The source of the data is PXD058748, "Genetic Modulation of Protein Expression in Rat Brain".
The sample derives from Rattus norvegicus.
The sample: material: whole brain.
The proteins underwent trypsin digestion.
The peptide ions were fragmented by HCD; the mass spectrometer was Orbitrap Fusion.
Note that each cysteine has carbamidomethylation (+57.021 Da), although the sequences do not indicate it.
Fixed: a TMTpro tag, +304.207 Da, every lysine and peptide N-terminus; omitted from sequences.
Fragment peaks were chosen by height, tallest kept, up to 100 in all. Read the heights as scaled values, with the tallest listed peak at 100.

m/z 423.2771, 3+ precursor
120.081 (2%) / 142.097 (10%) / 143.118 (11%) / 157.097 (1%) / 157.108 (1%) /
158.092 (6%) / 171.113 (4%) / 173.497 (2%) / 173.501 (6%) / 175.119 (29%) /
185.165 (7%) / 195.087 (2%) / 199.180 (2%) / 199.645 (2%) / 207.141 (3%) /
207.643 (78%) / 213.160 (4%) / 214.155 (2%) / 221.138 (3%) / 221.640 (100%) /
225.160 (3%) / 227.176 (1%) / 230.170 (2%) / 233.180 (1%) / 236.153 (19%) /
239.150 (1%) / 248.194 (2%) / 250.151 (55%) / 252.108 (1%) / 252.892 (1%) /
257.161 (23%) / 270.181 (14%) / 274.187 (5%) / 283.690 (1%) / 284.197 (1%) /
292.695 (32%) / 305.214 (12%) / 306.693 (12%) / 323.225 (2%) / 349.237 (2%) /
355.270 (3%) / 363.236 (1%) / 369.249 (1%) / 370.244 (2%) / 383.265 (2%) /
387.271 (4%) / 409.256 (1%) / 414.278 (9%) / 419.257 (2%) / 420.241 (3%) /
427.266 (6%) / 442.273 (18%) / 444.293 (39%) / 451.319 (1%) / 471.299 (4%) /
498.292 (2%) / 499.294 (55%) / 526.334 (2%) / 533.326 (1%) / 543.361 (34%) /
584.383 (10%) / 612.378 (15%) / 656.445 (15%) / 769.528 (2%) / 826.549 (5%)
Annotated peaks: 221.64 (b1++), 250.15 (b2++), 499.29 (b2), 444.29 (y4), 543.36 (y5), 175.12 (y1), 257.16 (y2-NH3), 442.27 (b1), 656.45 (y6), 612.38 (b3), 270.18 (LVG internal), 305.21 (cleaved tag), 306.69 (b3++), 143.12 (GL-CO internal), 584.38 (a3), 414.28 (a1), 185.17 (LV-CO internal), 158.09 (y1-NH3), 427.27 (y4-NH3), 826.55 (y8), 274.19 (y2), 387.27 (y3), 213.16 (LV internal), 171.11 (GL internal), 471.30 (a2), 769.53 (y7), 526.33 (y5-NH3), 370.24 (y3-NH3), 199.18 (LL-CO internal), 383.27 (GLLV internal), 369.25 (VGIV internal), 157.11 (y1-H2O), 157.10 (VG internal), 284.20 (GLL internal), 227.18 (LL internal), 363.24 (b4++)
Top hit: HGLLVGIVR
Assignment confidence: 99%
Competing matches: n/a
Mods: only the fixed ones; Elemental formula: C52[13C]7H103N15[15N]2O13; Theoretical neutral mass: 1266.8097 Da; Matched intensity: 73%; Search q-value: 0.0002; Protein: Double C2-like domain-containing protein alpha (Doc2a, P70611); Position in protein: 269-277; Protein's organism: Rattus norvegicus; Precursor neutral mass: 1266.809 Da